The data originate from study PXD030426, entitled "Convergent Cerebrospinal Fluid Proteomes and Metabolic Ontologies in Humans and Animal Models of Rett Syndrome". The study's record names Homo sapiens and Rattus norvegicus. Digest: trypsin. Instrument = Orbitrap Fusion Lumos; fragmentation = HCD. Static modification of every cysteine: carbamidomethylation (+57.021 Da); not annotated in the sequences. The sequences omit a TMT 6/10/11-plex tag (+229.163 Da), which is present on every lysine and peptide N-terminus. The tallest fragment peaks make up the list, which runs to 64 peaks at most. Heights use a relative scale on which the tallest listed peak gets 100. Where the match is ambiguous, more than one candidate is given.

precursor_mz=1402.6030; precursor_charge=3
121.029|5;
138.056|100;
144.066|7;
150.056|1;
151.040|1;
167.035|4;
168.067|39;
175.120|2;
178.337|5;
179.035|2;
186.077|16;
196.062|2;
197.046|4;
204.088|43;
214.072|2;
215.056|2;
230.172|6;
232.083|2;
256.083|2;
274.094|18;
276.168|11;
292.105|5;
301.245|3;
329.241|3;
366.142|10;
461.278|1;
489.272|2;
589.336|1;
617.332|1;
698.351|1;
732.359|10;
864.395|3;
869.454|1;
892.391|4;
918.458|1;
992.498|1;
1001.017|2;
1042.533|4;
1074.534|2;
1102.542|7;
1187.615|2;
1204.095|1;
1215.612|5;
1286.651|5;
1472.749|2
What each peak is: 175.120 = y1 | 276.168 = y2 | 329.241 = b1 | 489.272 = b2 | 617.332 = b3 | 732.359 = b4 | 892.391 = b5 | 1215.612 = b8 | 1286.651 = b9 | 698.351 = y6-NH3 | 301.245 = a1 | 461.278 = a2 | 589.336 = a3 | 864.395 = a5 | 1187.615 = a8 | 138.056 = HexNAc fragment oxonium | 144.066 = HexNAc fragment oxonium | 168.067 = HexNAc-2H2O oxonium | 186.077 = HexNAc-H2O oxonium | 204.088 = HexNAc oxonium | 274.094 = NeuAc-H2O oxonium | 292.105 = NeuAc oxonium | 366.142 = HexHexNAc oxonium | 1001.017 = Y0(2+) | 1204.095 = Y2(2+) | 230.172 = tag ion
Peptide candidates:
1) VCQDCPLLAPLN(HexNAc4Hex5NeuAc2)DTR, probability 90%
Modifications: an N-glycan of composition HexNAc4Hex5NeuAc2 on N12 | Chemical formula: C165[13C]4H278N29[15N]O88S2 | Calculated monoisotopic mass: 4204.7747 Da | Precursor error: +3.0 ppm | Bond coverage: 9 of 14 | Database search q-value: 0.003 | From protein: Alpha-2-HS-glycoprotein (AHSG, P02765) | Species: Homo sapiens | Neutral mass: 4204.787 Da